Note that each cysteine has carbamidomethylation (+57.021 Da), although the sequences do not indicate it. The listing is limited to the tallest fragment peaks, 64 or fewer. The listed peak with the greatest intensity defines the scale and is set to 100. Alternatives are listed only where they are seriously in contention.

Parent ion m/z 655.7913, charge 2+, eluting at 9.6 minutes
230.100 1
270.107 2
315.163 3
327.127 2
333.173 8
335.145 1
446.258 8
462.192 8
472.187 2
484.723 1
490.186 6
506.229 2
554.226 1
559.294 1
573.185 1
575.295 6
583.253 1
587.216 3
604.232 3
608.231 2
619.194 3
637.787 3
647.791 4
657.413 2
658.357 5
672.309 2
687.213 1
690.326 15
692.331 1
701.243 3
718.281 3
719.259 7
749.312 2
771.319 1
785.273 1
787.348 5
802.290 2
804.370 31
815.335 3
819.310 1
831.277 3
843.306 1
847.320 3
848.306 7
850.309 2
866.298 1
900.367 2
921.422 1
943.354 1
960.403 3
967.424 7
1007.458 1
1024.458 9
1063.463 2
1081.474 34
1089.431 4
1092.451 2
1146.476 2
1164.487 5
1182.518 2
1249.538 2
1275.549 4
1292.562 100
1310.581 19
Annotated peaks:
y3 +EGK: 333.173
y4 +I: 446.258
y5 +E: 575.295
y6 +D: 690.326
y7 +N: 804.370
y8 +Y: 967.424
y9 +G: 1024.458
y10 +G: 1081.474
y11 +T: 1182.518
b11: 1164.487
y3-H2O: 315.163
y6-H2O: 672.309
y7-NH3: 787.348
y10-H2O: 1063.463
y11-NH3²⁺: 583.253
b3-NH3: 270.107
b4-NH3: 327.127
b5-NH3: 490.186
b6-NH3: 604.232
b7-H2O: 718.281
b7-NH3: 719.259
b8-H2O: 847.320
b8-NH3: 848.306
b9-H2O: 960.403
b10-H2O: 1089.431
b11-H2O: 1146.476
parent: 1310.581
Ranked matches:
- QTGGYNDEIEGK (prob. 99%)
Mods: none
Theoretical neutral mass: 1309.5786 Da
Intensity explained: 53%
Backbone bonds with an ion: 10 of 11
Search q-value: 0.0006
Observed mass: 1309.568 Da
Termini: one end was not made by the enzyme
Order not fixed by the main ion series: E10-G11

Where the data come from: Digestion enzyme: trypsin. The instrument in this experiment was timsTOF Pro.